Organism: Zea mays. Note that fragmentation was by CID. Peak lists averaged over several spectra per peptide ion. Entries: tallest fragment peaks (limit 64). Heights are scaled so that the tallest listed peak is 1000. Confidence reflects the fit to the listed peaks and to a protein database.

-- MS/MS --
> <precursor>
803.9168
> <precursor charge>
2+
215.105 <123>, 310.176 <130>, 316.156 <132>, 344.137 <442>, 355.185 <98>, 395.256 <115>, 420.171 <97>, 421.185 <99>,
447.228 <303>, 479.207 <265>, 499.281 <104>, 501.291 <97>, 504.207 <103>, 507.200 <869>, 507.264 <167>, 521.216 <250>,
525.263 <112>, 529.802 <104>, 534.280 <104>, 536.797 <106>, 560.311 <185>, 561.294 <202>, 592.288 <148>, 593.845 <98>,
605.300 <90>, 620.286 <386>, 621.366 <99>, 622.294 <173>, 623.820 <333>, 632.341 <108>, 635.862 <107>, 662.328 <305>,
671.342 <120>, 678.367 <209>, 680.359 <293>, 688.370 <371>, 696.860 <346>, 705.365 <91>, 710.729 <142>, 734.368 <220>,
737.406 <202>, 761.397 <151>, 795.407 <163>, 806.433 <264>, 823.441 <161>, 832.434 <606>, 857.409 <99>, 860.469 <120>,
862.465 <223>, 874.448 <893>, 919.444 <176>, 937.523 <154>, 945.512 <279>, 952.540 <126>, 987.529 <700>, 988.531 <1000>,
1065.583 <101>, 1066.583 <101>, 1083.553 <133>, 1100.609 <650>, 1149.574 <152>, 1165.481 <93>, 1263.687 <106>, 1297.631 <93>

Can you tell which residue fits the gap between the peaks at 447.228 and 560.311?
The residue mass of leucine or isoleucine (L/I) is 113.084, which matches the gap of 113.083.

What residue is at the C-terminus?
Lysine [K].

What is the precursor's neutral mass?
1605.819 Da = 2 × (m/z − 1.00728).

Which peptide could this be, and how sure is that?
- DVEYLLWQLHYK | 99%

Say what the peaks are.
[(310.176, "y2"), (344.137, "b3"), (447.228, "y3"), (479.207, "a4"), (507.200, "b4"), (560.311, "y4"), (592.288, "a5"), (620.286, "b5"), (623.820, "y9-NH3++"), (632.341, "y9++"), (671.342, "y5-NH3"), (688.370, "y5"), (696.860, "y10++"), (857.409, "y6-NH3"), (874.448, "y6"), (919.444, "b7"), (987.529, "y7"), (1100.609, "y8"), (1263.687, "y9"), (1297.631, "b10")]

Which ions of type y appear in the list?
y2, y3, y4, y5, y6, y7, y8, y9 and y10.

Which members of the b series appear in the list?
b3, b4, b5, b7 and b10.